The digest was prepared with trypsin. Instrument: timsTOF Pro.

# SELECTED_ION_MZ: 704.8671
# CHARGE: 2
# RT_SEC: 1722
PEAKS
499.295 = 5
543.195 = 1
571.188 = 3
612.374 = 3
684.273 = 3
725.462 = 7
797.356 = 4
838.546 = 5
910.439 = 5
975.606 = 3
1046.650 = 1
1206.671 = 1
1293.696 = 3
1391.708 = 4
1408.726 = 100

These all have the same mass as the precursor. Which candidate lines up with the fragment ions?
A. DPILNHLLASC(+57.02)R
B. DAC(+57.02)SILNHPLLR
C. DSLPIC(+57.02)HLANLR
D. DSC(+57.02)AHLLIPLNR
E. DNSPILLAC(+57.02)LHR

Answer D: DSC(+57.02)AHLLIPLNR. Matched b and y ions stand at 1 for A, 2 for B, 2 for C, 11 for D and 1 for E.

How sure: high, 99%
Peak assignments: 499.30 y4; 543.20 a5; 571.19 b5; 612.37 y5; 684.27 b6; 725.46 y6; 797.36 b7; 838.55 y7; 910.44 b8; 975.61 y8; 1206.67 y10; 1293.70 y11; 1408.73 p